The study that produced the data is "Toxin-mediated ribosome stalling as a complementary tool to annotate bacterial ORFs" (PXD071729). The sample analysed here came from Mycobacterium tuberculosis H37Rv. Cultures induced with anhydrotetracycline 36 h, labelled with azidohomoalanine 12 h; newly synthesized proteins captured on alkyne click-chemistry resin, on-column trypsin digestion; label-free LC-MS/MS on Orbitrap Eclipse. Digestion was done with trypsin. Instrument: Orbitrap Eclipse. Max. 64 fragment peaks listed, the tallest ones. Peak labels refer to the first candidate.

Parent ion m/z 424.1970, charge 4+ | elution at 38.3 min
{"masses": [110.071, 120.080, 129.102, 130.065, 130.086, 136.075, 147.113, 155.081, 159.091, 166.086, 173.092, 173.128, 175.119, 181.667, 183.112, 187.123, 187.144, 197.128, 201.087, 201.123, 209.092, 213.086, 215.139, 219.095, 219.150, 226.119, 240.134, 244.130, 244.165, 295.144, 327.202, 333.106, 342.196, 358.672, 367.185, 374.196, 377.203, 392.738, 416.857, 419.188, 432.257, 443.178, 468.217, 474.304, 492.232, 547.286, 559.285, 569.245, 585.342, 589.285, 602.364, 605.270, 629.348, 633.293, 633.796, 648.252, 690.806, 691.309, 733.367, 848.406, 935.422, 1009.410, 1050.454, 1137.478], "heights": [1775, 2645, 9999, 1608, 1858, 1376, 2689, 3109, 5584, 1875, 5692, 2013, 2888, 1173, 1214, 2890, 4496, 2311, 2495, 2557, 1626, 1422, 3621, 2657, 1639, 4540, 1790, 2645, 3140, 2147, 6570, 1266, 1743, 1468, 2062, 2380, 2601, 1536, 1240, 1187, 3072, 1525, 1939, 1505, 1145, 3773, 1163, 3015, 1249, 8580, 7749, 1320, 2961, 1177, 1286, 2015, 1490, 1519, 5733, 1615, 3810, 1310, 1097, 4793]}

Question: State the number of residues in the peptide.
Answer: Number of residues: 14.

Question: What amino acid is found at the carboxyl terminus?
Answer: Lysine [K].

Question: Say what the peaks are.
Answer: {"129.102": "y1-H2O", "130.086": "y1-NH3", "147.113": "y1", "159.091": "immonium W", "173.092": "a2", "201.087": "b2", "358.672": "y5-NH3++", "367.185": "y5++", "432.257": "y3", "468.217": "y7++", "547.286": "y4", "569.245": "y9++", "633.293": "y10++", "633.796": "y10++ M+1", "690.806": "y11++", "691.309": "y11++ M+1", "733.367": "y5", "848.406": "y6", "935.422": "y7", "1050.454": "y8", "1137.478": "y9"}

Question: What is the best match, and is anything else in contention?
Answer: AEIDKSDSDWDREK
Estimated probability: 99%

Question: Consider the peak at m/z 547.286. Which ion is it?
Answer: The m/z 547.286 peak is y4, meaning the last 4 residues (DREK), charge 1+.